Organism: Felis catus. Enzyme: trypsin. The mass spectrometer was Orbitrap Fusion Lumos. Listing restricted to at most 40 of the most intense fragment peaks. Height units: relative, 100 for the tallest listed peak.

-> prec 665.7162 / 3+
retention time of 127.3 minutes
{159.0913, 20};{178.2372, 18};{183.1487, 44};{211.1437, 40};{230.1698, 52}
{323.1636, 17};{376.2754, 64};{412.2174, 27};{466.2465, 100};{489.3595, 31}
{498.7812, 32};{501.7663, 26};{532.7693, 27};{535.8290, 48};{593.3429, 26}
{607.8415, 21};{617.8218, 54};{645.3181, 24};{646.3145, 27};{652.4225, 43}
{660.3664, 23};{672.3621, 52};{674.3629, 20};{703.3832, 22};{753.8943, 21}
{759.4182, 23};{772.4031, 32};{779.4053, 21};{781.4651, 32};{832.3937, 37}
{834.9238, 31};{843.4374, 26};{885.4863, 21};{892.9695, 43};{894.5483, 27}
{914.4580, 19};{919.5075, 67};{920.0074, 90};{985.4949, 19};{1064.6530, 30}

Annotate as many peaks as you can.
376.28 = y1; 489.36 = y2; 652.42 = y3; 781.47 = y4; 894.55 = y5; 1064.65 = y7; 466.25 = b6^2; 501.77 = b7^2; 607.84 = b9^2; 672.36 = b10^2; 753.89 = b11^2; 914.46 = b6-17; 985.49 = b7-17; 230.17 = whole tag

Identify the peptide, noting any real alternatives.
[TMT6plex]-GMLREDAVLEYLK[TMT6plex]
How sure: very strong